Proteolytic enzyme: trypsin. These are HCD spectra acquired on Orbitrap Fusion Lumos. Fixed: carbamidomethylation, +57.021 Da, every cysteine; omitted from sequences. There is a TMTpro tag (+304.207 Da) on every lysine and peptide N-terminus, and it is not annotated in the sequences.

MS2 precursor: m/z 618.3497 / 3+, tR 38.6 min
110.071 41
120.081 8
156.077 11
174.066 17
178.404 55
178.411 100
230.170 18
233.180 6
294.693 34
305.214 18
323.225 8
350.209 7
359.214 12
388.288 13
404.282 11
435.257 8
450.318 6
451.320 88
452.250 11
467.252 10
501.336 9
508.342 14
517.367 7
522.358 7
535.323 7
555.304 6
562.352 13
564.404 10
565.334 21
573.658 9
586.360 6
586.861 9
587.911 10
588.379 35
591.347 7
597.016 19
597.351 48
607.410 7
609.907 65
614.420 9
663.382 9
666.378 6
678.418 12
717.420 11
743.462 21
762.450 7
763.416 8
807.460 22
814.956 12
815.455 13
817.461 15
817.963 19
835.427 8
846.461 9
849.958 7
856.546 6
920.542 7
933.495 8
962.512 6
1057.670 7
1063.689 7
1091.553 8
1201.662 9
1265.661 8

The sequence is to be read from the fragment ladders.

Neutral precursor mass: 1852.027 Da, from m/z 618.3497 at charge 3+.

Reading from the C-terminal end, the y series starts at water plus a proton (19.018):
y1 451.320: +432.302 = K(+304.21)
y2 588.379: +137.059 = H
y3 717.420: +129.041 = E
y4 846.461: +129.041 = E
y5 933.495: +87.034 = S
Step from the final y ion to the whole peptide (MH+): 919.54 = an unresolved gap

b ladder (N-terminus first), start = proton (1.007):
b1 452.250: +451.243 = M(+15.99) with the terminal +304.21
b2 565.334: +113.084 = L/I
b3 678.418: +113.084 = L/I
b4 807.460: +129.042 = E
b5 920.542: +113.082 = L/I
b? 1265.661: +345.119 = an unresolved gap
MH+ less water exceeds the last b ion by 569.36, corresponding to a mass that would fit H + K(+304.21)

The matched peptide reads M[+15.9949]LLELSEEHK and has a calculated mass of 1852.026 Da. Note that the steps do not separate L from I.

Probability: 99%
Matched peaks: 451.32 [y1 +K], 588.38 [y2 +H], 294.69 [y2++], 717.42 [y3 +E], 359.21 [y3++], 846.46 [y4 +E], 933.50 [y5 +S], 467.25 [y5++], 452.25 [b1 +M[+15.9949]], 565.33 [b2 +L], 678.42 [b3 +L], 807.46 [b4 +E], 920.54 [b5 +L], 1265.66 [b8 +SEE], 350.21 [y3-H2O++], 501.34 [b2-CH4SO], 614.42 [b3-CH4SO], 743.46 [b4-CH4SO], 856.55 [b5-CH4SO], 1201.66 [b8-CH4SO], 597.02 [precursor-CH4SO+++], 110.07 [immonium H], 305.21 [tag ion]